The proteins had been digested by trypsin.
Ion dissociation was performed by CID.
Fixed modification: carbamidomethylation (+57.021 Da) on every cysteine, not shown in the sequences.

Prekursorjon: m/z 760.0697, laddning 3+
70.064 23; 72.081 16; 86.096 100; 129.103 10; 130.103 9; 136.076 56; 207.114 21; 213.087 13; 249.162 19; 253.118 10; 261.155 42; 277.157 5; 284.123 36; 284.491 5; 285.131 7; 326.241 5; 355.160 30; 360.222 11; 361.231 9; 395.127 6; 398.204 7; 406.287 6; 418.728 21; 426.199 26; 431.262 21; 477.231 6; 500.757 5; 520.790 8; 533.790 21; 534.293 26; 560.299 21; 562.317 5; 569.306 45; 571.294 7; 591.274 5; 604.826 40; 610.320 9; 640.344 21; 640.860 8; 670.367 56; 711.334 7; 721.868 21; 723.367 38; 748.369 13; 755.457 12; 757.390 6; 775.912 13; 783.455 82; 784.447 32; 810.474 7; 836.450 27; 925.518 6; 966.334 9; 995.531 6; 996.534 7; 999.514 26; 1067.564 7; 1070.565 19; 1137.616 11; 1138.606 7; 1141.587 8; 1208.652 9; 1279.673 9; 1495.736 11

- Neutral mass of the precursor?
  That works out to 2277.187 Da: (m/z − 1.00728) × 3.

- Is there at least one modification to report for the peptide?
  No.

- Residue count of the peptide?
  20 residues long.

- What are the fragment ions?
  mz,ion
261.155,y2
360.222,y3
431.262,y4
560.299,y5
723.367,y6
836.450,y7
418.728,y7++
999.514,y8
1070.565,y9
1141.587,y10
1495.736,y14
748.369,y14++
571.294,b4
670.367,b5
783.455,b6
995.531,b8
533.790,b9++
1137.616,b10
569.306,b10++
1208.652,b11
604.826,b11++
1279.673,b12
640.344,b12++
721.868,b13++
129.103,y1-H2O
755.457,a6
213.087,internal PD
249.162,internal YI-CO
277.157,internal YI
284.123,internal PDA
326.241,internal LVI
355.160,internal PDAA
426.199,internal PDAAA
477.231,internal IYEA
70.064,immonium P
72.081,immonium V
86.096,immonium L/I
136.076,immonium Y
534.293,b9++ M+1
996.534,b8 M+1

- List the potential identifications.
  1. RDWLVIPDAAAAYIYEAVNK (0.99)

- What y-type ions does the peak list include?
  y2, y3, y4, y5, y6, y7, y8, y9, y10 and y14.

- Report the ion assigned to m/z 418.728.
  m/z 418.728: y7++, the last 7 residues (IYEAVNK), charge 2+.

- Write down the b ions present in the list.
  b4, b5, b6, b8, b9, b10, b11, b12 and b13.